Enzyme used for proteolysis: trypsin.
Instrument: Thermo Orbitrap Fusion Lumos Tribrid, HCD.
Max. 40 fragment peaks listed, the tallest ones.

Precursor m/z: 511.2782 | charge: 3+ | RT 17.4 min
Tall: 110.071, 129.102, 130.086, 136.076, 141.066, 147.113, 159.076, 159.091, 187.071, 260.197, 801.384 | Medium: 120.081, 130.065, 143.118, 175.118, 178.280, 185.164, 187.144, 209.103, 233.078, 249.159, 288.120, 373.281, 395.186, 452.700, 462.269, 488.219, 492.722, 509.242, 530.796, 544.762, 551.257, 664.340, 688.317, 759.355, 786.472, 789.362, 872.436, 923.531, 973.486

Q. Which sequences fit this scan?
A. ADTLAHHNDIALLK (99%)

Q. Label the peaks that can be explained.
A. 147.11 -> y1, 260.20 -> y2, 373.28 -> y3, 187.14 -> y3(2+), 786.47 -> y7, 923.53 -> y8, 462.27 -> y8(2+), 530.80 -> y9(2+), 187.07 -> b2, 288.12 -> b3, 488.22 -> b9(2+), 544.76 -> b10(2+), 129.10 -> y1-18, 130.09 -> y1-17, 159.08 -> a2, 209.10 -> internal AH, 110.07 -> immonium H

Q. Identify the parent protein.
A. Urokinase-type plasminogen activator (PLAU, P00749), residues 267 to 280.